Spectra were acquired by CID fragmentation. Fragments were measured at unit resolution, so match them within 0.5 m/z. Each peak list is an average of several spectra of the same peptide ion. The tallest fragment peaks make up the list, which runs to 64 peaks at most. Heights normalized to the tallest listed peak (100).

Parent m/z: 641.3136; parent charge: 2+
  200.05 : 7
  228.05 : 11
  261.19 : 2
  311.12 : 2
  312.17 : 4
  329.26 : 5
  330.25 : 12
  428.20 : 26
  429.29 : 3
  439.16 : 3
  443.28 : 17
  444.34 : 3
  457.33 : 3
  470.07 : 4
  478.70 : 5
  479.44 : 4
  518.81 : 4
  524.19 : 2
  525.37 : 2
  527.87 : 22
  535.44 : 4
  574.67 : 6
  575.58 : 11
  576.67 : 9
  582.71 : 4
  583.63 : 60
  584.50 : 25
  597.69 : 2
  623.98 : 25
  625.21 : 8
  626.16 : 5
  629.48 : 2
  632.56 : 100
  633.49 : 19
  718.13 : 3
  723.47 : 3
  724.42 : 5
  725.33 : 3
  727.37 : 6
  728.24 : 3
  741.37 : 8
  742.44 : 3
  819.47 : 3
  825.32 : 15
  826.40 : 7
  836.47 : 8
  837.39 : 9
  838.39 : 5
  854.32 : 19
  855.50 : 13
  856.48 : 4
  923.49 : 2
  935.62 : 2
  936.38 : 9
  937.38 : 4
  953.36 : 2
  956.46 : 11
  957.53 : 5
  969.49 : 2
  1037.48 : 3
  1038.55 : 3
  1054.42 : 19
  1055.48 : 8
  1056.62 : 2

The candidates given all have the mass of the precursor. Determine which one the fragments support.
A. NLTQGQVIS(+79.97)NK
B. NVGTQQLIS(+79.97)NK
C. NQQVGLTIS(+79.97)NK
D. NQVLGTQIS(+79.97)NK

NLTQGQVIS(+79.97)NK, option A.

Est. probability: 99%
Peaks accounted for:
| m/z | ion |
|---|---|
| 200.05 | a2 |
| 228.05 | b2 |
| 261.19 | y2 |
| 311.12 | b3-H2O |
| 312.17 | b3-NH3 |
| 329.26 | b3 |
| 330.25 | y3-H3PO4 |
| 428.20 | y3 |
| 439.16 | b4-H2O |
| 443.28 | y4-H3PO4 |
| 444.34 | y4-H3PO4 isotope |
| 457.33 | b4 |
| 478.70 | y9-H3PO4 2+ |
| 524.19 | y4-NH3 |
| 527.87 | y9 2+ |
| 632.56 | precursor-H2O 2+ |
| 727.37 | y7-H3PO4 |
| 728.24 | y7-H3PO4 isotope |
| 741.37 | b7 |
| 742.44 | b7 isotope |
| 825.32 | y7 |
| 836.47 | b8-H2O |
| 837.39 | b8-NH3 |
| 838.39 | b8-NH3 isotope |
| 854.32 | b8 |
| 923.49 | b9-H3PO4 |
| 936.38 | y8-NH3 |
| 937.38 | y8-NH3 isotope |
| 953.36 | y8 |
| 956.46 | y9-H3PO4 |
| 957.53 | y9-H3PO4 isotope |
| 1037.48 | b10-H3PO4 |
| 1054.42 | y9 |
| 1055.48 | y9 isotope |